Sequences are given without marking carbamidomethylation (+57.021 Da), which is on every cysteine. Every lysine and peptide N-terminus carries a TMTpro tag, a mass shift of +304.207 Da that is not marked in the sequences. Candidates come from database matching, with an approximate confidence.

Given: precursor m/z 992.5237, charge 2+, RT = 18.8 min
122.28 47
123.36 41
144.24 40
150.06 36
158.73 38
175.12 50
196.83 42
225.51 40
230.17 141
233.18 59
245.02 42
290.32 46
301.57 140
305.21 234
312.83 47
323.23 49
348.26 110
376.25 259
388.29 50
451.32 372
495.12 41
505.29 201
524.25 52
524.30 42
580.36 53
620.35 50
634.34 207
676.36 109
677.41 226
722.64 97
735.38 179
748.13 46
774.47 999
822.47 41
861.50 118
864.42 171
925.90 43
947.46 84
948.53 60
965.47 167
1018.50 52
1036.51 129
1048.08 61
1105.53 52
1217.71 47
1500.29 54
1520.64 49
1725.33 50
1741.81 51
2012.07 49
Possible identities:
  AEETETASSPPEK	99%
Error: +1.8 ppm
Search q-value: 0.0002
From protein: Protein phosphatase 4, regulatory subunit 2 (Ppp4r2, D4A8H5)
Observed mass: 1983.033 Da
Residues whose order the peaks leave open: none
Assigned peaks: y1 451.32, y2 580.36, y3 677.41, y4 774.47, y5 861.50, y6 948.53, b1 376.25, b2 505.29, b3 634.34, b4 735.38, b5 864.42, b6 965.47, b7 1036.51, b6-H2O 947.46, b7-H2O 1018.50, b8-H2O 1105.53, a1 348.26, intact tag 305.21

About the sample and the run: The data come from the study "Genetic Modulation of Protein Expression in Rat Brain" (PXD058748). The sample material stems from Rattus norvegicus. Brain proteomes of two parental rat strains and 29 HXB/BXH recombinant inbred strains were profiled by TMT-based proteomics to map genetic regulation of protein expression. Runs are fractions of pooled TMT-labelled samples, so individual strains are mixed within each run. Recorded for this sample: material: whole brain. Proteolysis: trypsin. Which instrument and fragmentation? Orbitrap Fusion and HCD.